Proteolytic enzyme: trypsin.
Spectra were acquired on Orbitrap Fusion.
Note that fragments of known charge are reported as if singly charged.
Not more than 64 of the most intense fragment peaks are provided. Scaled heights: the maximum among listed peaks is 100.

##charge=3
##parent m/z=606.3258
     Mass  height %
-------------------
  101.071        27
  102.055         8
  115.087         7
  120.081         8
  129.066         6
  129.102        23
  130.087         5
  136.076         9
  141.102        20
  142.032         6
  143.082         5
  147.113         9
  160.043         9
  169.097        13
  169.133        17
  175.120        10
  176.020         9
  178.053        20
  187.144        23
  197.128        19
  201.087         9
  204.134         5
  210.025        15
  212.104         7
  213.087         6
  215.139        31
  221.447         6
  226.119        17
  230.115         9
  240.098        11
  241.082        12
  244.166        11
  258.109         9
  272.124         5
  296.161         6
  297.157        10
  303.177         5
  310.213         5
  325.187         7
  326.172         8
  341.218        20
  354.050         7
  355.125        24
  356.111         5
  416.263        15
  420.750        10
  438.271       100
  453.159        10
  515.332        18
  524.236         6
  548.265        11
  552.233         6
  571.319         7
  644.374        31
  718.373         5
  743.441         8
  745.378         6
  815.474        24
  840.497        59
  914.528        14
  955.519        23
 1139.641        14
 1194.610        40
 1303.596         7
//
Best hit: LTLLADKADSAAVEQGSK (prob. 90%)
Modified residues: none; Molecular formula: C77H133N21O29; Theoretical neutral mass: 1815.9578 Da; Mass error: -1.2 ppm; Matched intensity: 19%; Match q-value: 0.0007; Residues the ladder does not order: L1-T2, L4-A11, A12-V13, E14-S17
Peak identities: 101.071: Q immonium, 102.055: E immonium, 129.102: y1-18, 130.087: y1-17, 147.113: y1, 187.144: a2, 197.128: b2-18, 215.139: b2, 310.213: b3-18, 548.265: y5, 718.373: y7, 745.378: y15^2+